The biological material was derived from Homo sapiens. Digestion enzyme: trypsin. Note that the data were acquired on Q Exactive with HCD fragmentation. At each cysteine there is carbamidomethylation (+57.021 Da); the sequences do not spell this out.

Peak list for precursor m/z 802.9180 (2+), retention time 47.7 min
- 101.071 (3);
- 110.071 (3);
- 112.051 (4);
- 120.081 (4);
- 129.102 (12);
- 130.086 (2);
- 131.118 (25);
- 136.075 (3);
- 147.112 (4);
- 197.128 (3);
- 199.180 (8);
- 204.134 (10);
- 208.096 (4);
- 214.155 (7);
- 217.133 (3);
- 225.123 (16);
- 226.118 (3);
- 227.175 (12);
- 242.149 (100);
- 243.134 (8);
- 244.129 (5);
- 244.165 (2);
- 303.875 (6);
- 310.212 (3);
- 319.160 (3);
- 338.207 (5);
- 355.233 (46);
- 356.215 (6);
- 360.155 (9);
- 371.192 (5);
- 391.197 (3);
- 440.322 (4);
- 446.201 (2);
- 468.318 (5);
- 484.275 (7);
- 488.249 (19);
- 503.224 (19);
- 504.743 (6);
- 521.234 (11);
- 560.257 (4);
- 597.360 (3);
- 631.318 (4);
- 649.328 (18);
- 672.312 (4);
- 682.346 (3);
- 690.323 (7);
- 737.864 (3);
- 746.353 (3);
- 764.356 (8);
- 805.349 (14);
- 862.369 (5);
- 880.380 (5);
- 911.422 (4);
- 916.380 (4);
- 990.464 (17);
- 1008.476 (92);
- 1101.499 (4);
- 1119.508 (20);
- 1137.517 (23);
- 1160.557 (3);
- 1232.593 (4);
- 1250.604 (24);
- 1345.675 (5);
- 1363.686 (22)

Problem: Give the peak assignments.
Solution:
immonium Q: 101.071
immonium F: 120.081
y1-H2O: 129.102
y1-NH3: 130.086
y1: 147.112
internal LL-CO: 199.180
y2: 204.134
a2: 214.155
b2-NH3: 225.123
internal LL: 227.175
b2: 242.149
internal LE: 243.134
internal DK: 244.129
y3: 319.160
b3-NH3: 338.207
b3: 355.233
internal LLE: 356.215
internal PFD: 360.155
internal FDK: 391.197
a4: 440.322
internal DKW[Oxidation]: 446.201
b4: 468.318
internal QLLE: 484.275
internal PFDK: 488.249
y4-H2O: 503.224
y8++: 504.743
y4: 521.234
y9-H2O++: 560.257
b5: 597.360
y5-H2O: 631.318
y5: 649.328
y11++: 682.346
internal PFDKW[Oxidation]: 690.323
y12-NH3++: 737.864
y6: 764.356
internal PFDKW[Oxidation]D: 805.349
y7: 911.422
y8-H2O: 990.464
y8: 1008.476
y9-H2O: 1119.508
y9: 1137.517
y10-H2O: 1232.593
y10: 1250.604
y11-H2O: 1345.675
y11: 1363.686

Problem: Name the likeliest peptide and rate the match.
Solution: LQLLEPFDKW[Oxidation]DGK
Match confidence: 0.90

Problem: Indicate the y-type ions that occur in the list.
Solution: y1, y2, y3, y4, y5, y6, y7, y8, y9, y10 and y11.

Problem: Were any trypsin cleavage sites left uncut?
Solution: The peptide has 1, after K9.

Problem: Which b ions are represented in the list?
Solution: b2, b3, b4 and b5.

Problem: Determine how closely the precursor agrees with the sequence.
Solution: Expected m/z 802.9196; deviation -2.0 ppm.